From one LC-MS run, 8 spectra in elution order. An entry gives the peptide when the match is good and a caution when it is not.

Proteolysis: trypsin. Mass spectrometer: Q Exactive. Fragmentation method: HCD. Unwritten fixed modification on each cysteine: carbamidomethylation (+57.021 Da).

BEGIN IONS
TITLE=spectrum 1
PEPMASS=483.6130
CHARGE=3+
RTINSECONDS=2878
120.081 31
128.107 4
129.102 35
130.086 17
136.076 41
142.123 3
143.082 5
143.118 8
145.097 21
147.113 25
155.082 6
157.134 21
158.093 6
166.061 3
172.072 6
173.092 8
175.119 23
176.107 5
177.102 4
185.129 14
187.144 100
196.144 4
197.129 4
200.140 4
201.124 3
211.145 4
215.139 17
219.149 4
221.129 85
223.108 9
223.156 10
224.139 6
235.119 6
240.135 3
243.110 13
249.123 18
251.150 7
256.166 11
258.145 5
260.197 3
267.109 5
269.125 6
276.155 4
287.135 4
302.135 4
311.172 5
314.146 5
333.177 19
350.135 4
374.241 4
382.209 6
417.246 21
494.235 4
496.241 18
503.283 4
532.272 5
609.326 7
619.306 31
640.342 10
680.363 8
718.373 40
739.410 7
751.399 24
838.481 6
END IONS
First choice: LAAGNALVVHENLK
Reliability: high, 90%
Precursor mass error: +1.7 ppm
Peak labels:
* 129.102 = y1-H2O
* 147.113 = y1
* 157.134 = a2
* 130.086 = y1-NH3
* 185.129 = b2
* 256.166 = b3
* 640.342 = y5
* 739.410 = y6
* 838.481 = y7
* 503.283 = y4
* 374.241 = y3
* 260.197 = y2

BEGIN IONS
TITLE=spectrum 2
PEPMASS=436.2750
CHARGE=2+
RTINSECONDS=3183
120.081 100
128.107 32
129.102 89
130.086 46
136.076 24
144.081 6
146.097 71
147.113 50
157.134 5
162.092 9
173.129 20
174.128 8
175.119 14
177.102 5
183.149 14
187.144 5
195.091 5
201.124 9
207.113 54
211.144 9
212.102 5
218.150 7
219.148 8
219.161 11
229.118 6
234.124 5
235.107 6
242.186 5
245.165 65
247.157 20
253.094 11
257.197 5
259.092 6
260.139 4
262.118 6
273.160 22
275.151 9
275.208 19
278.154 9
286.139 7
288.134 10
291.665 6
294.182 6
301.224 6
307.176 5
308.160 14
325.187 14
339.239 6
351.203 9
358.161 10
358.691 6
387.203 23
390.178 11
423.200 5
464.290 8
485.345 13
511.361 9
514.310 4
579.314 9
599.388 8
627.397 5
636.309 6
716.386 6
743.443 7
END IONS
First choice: [Delta:H(2)C(2)]-VFNPIKK
Reliability: high, 85%
Competing matches: other (very low, 15%)
Precursor mass error: +3.1 ppm
Peak labels:
* 120.081 = imm F
* 129.102 = y1-H2O
* 245.165 = a2
* 147.113 = y1
* 130.086 = y1-NH3
* 387.203 = b3
* 273.160 = b2
* 275.208 = y2
* 325.187 = internal-NPI
* 485.345 = y4
* 599.388 = y5
* 339.239 = internal-PIK
* 257.197 = y2-H2O

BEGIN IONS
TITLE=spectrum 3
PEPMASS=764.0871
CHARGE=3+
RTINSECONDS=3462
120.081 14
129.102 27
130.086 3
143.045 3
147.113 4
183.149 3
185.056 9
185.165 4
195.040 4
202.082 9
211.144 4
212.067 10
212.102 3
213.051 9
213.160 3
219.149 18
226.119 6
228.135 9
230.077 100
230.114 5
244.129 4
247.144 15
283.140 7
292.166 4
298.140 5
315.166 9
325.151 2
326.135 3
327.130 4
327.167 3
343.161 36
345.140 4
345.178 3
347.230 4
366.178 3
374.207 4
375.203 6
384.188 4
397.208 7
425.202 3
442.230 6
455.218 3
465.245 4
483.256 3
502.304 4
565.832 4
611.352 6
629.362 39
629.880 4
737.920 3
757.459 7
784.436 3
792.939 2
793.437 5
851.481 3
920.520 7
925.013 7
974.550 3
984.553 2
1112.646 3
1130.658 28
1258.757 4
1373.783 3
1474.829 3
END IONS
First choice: NN[Deamidated]LVFVQTDKPIYKPGQTVK
Reliability: moderate, 75%
Competing matches: N[Deamidated]NLVFVQTDKPIYKPGQTVK (very low, 25%)
Peak labels (best match):
* 230.077 = b2
* 629.362 = y6
* 343.161 = b3
* 1130.658 = y10
* 129.102 = y1-H2O
* 219.149 = internal-VF-CO
* 247.144 = internal-VF
* 120.081 = imm F
* 212.067 = b2-H2O
* 202.082 = a2
* 213.051 = b2-NH3
* 228.135 = internal-VQ
* 315.166 = a3
* 920.520 = y8
* 757.459 = y7
* 283.140 = internal-PGQ
* 925.013 = y16++
* 442.230 = b4
* 375.203 = internal-FVQ
* 611.352 = y6-H2O
* 793.437 = y14-NH3++
* 230.114 = internal-QT
* 292.166 = internal-YK
* 345.140 = internal-QTD
* 244.129 = internal-DK
* 502.304 = internal-KPIY
* 327.130 = internal-QTD-H2O
* 629.880 = y11++
* 1258.757 = y11
* 147.113 = y1
* 211.144 = internal-PI
* 384.188 = internal-PGQT
* 347.230 = y3
* 565.832 = y10++
* 185.165 = internal-LV-CO
* 374.207 = internal-PIY
* 212.102 = internal-QT-H2O
* 1474.829 = y13
* 183.149 = internal-PI-CO
* 851.481 = y15++
* 345.178 = internal-TDK
* 483.256 = internal-PGQTV
* 213.160 = internal-LV
* 737.920 = y13++
* 327.167 = internal-TDK-H2O
* 425.202 = b4-NH3
* 974.550 = y17++
* 1112.646 = y10-H2O
* 1373.783 = y12
* 130.086 = y1-NH3
* 326.135 = b3-NH3
* 792.939 = y14-H2O++
* 325.151 = b3-H2O

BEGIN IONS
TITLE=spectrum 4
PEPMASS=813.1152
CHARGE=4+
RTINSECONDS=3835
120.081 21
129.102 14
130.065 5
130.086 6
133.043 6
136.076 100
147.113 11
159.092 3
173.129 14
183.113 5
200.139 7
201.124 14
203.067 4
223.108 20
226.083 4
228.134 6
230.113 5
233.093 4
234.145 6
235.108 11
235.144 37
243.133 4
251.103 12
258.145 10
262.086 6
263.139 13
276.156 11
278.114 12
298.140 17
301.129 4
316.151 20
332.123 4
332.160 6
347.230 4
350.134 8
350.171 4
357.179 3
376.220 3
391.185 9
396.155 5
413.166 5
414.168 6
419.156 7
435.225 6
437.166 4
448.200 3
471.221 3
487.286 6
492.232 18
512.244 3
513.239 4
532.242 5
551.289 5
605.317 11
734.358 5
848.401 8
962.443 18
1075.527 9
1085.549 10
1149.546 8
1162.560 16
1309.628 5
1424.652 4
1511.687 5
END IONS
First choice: VYSYYNLEETCTQFYHPEKEDGM[Oxidation]LSK via the M+2 peak
Reliability: high, 90%
Peak labels:
* 136.076 = imm Y
* 235.144 = a2
* 120.081 = imm F
* 129.102 = y1-H2O
* 263.139 = b2
* 147.113 = y1
* 1085.549 = y10-CH4SO
* 1149.546 = y10
* 130.086 = y1-NH3
* 414.168 = internal-YSY
* 234.145 = y2
* 133.043 = imm C(cam)
* 487.286 = y5-CH4SO
* 332.160 = b3-H2O
* 396.155 = internal-YSY-H2O
* 551.289 = y5
* 350.171 = b3
* 513.239 = b4
* 347.230 = y3
* 448.200 = internal-FYH
* 357.179 = internal-NLE

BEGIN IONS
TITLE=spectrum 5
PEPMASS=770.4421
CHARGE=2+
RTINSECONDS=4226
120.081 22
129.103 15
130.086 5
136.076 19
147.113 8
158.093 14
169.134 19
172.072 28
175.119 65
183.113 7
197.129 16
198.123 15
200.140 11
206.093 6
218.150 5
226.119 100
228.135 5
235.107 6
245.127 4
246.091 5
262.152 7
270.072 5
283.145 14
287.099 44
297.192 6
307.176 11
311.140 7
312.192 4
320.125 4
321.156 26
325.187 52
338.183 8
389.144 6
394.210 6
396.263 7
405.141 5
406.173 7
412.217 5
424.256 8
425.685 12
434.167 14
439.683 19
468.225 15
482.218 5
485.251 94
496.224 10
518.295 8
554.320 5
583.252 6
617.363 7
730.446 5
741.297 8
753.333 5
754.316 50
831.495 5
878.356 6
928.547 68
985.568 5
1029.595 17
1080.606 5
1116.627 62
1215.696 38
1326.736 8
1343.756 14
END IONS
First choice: VPQVSTPTLVE[Methyl]ISR
Reliability: high, 90%
Precursor mass error: +1.8 ppm
Peak labels:
* 928.547 = y8
* 175.119 = y1
* 1116.627 = y10
* 325.187 = b3
* 1215.696 = y11
* 169.134 = a2
* 1029.595 = y9
* 197.129 = b2
* 158.093 = y1-NH3
* 1343.756 = y12
* 307.176 = b3-H2O
* 424.256 = b4
* 518.295 = y4
* 1326.736 = y12-NH3
* 617.363 = y5
* 396.263 = a4
* 262.152 = y2
* 297.192 = a3
* 412.217 = internal-PQVS
* 554.320 = internal-PTLVE[Methyl]
* 831.495 = y7
* 730.446 = y6
* 312.192 = internal-PTL
* 245.127 = y2-NH3

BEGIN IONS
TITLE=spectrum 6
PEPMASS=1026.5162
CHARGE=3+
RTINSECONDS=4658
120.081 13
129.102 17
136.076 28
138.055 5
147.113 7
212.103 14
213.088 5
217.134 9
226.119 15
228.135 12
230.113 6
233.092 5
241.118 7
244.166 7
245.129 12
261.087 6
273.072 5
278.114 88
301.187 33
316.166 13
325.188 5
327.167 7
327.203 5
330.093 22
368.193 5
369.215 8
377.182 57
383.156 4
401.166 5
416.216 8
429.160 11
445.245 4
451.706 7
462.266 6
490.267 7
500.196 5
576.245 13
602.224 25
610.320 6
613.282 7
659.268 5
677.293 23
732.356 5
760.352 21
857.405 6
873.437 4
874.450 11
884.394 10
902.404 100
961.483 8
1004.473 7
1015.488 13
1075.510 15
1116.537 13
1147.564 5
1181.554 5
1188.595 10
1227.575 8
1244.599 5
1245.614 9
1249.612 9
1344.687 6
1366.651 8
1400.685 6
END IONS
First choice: YNVLPE[Methyl]KEDFPFALGVQTLPQTCDGPK
Reliability: low, 40%
Competing matches: YNVLPEKE[Methyl]DFPFALGVQTLPQTCDGPK (low, 40%); YNVLPEKED[Methyl]FPFALGVQTLPQTCDGPK (very low, 5%); other (very low, 15%)
Peak labels (best match):
* 902.404 = y8
* 278.114 = b2
* 377.182 = b3
* 301.187 = y3
* 136.076 = imm Y
* 602.224 = internal-PQTCD
* 677.293 = y6
* 760.352 = internal-PE[Methyl]KEDF
* 129.102 = y1-H2O
* 226.119 = internal-PQ
* 212.103 = internal-QT-H2O
* 120.081 = imm F
* 316.166 = internal-PFA
* 1015.488 = y9
* 576.245 = y5
* 1116.537 = y10
* 228.135 = internal-VQ
* 245.129 = internal-FP
* 884.394 = y8-H2O
* 1249.612 = b10
* 217.134 = internal-FP-CO
* 416.216 = y4
* 1227.575 = y11-NH3
* 369.215 = internal-PE[Methyl]K
* 613.282 = internal-PE[Methyl]KED
* 451.706 = y8++
* 241.118 = internal-PE[Methyl]
* 147.113 = y1
* 244.166 = y2
* 327.167 = internal-PQT
* 490.267 = b4
* 230.113 = internal-QT
* 261.087 = b2-NH3
* 1400.685 = y13
* 1244.599 = y11
* 327.203 = internal-NVL

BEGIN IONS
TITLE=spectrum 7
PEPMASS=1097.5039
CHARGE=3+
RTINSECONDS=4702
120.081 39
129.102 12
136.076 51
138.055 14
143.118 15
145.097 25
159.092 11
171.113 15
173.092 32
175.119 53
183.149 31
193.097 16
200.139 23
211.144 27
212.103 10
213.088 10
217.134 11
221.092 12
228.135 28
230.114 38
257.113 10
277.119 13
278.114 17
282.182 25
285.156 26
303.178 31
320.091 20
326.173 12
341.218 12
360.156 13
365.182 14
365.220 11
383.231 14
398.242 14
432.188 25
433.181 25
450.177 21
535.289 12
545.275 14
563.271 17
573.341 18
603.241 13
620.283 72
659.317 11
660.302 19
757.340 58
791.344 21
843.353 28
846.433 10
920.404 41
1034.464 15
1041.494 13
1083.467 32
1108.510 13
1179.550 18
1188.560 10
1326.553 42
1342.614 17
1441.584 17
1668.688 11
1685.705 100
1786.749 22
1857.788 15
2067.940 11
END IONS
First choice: TAGYGINILGM[Oxidation]DPLATPFDNEYYHGLCDR via the M+1 peak
Reliability: very high, 99%
Peak labels:
* 1685.705 = y13
* 620.283 = y5
* 757.340 = y6
* 175.119 = y1
* 136.076 = imm Y
* 1326.553 = y10
* 920.404 = y7
* 120.081 = imm F
* 230.114 = b3
* 1083.467 = y8
* 173.092 = b2
* 183.149 = internal-PL-CO
* 228.135 = internal-IN
* 843.353 = y13++
* 211.144 = internal-PL
* 285.156 = internal-GIN
* 282.182 = internal-PLA
* 432.188 = b5-H2O
* 145.097 = a2
* 200.139 = internal-IN-CO
* 1786.749 = y14
* 450.177 = y3
* 320.091 = internal-GM[Oxidation]D
* 660.302 = b7-NH3
* 1441.584 = y11
* 278.114 = internal-GYG
* 193.097 = internal-GY-CO
* 143.118 = internal-GI-CO
* 1034.464 = y17++
* 171.113 = internal-GI
* 1857.788 = y15
* 545.275 = b6-H2O
* 383.231 = internal-PLAT
* 398.242 = internal-GINI
* 360.156 = internal-PFD
* 603.241 = internal-PFDNE
* 221.092 = internal-GY
* 341.218 = internal-INI
* 326.173 = internal-DPL
* 1668.688 = y13-NH3
* 659.317 = b7-H2O
* 2067.940 = y17
* 212.103 = b3-H2O
* 213.088 = internal-DP

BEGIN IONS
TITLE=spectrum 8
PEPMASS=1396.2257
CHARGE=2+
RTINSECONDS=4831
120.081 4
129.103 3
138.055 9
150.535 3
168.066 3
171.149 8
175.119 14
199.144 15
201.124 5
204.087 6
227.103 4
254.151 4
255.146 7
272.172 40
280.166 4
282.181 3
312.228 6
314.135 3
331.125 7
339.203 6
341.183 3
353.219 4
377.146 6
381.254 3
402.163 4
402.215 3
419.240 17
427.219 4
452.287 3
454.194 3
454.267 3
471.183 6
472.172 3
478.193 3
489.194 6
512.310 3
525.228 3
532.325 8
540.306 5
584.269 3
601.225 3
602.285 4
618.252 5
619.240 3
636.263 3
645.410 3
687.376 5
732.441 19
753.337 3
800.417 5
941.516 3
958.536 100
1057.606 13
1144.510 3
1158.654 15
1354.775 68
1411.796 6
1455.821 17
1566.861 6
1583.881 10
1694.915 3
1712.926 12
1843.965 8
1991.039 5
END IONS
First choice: VVLSATNDFMEQTPVTVPESLLFPR via the M+1 peak
Reliability: very high, 99%
Peak labels:
* 958.536 = y8
* 1354.775 = y12
* 272.172 = y2
* 732.441 = y6
* 1455.821 = y13
* 419.240 = y3
* 199.144 = b2
* 1158.654 = y10
* 175.119 = y1
* 1057.606 = y9
* 1712.926 = y15
* 1583.881 = y14
* 1843.965 = y16
* 532.325 = y4
* 171.149 = a2
* 331.125 = internal-TND
* 255.146 = y2-NH3
* 1566.861 = y14-NH3
* 377.146 = internal-NDF
* 312.228 = b3
* 687.376 = internal-PESLLF
* 540.306 = internal-PESLL
* 1991.039 = y17
* 201.124 = internal-LS
* 800.417 = b8
* 120.081 = imm F
* 402.163 = internal-ATND
* 227.103 = internal-PE
* 427.219 = internal-TVPE
* 381.254 = b4-H2O
* 402.215 = y3-NH3
* 314.135 = internal-PES
* 645.410 = y5
* 452.287 = b5-H2O
* 941.516 = y8-NH3
* 1694.915 = y15-H2O
* 478.193 = internal-TNDF